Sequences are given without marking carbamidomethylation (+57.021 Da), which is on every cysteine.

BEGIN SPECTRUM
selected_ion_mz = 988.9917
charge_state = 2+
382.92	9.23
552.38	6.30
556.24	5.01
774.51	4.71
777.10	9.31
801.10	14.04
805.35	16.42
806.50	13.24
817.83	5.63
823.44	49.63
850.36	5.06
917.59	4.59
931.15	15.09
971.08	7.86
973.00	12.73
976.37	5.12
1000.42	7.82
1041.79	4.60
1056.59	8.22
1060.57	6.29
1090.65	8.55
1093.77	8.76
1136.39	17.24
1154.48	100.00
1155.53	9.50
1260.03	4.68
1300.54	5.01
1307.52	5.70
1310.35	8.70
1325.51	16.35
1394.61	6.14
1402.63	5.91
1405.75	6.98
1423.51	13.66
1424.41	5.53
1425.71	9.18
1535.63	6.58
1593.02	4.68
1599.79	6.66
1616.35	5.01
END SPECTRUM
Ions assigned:
b6	552.38
b9-H2O or y15^2	805.35
b9	823.44
y10-H3PO4	1056.59
b12-H3PO4 or y10-H2O	1136.39
y10	1154.48
y12	1310.35
b14	1402.63
b15-H3PO4	1405.75
y13	1425.71
b16-NH3	1599.79
Likeliest peptide: GNPVAIDGVPM[+15.9949]S[+79.9663]PATILTK (confident)
Modified residues: oxidation on M11 and phosphorylation on S12 | Elemental formula: C83H142N21O30PS | Precursor error: -0.1 ppm | Share of listed intensity explained: 51% | Bond coverage: 4 of 18 | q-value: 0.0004 | Observed mass: 1975.969 Da | Residues whose order the peaks leave open: G1-I6, G8-V9, P10-A14, T15-K19

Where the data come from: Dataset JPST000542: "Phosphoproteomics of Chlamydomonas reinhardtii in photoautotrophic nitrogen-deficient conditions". Cleaved with trypsin. Instrument: LTQ Orbitrap. The fragment scans are low resolution (about ±0.5 m/z).